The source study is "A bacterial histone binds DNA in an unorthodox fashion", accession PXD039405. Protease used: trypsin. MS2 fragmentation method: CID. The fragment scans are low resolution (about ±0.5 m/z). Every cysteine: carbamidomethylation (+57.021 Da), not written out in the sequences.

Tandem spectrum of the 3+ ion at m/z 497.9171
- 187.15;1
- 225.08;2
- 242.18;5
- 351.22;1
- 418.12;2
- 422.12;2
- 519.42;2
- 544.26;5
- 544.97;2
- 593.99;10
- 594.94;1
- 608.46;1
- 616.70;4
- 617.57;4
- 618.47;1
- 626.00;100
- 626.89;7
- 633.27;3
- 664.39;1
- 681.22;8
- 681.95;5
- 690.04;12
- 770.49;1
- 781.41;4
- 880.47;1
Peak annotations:
242.18	b2
418.12	y4
519.42	y5
544.26	y10²⁺
626.00	y11²⁺
633.27	y6
681.22	y12-H2O²⁺ or y12-NH3²⁺
690.04	y12²⁺
770.49	y7
Best candidate: IQYM[Oxidation]GIHNTSVGR
How sure: very high, 99%
PTMs: oxidation on M4
Formula: C63H102N20O20S
Monoisotopic mass: 1490.7300 Da
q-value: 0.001
Stretches of unproven order: M4-I6, S10-R13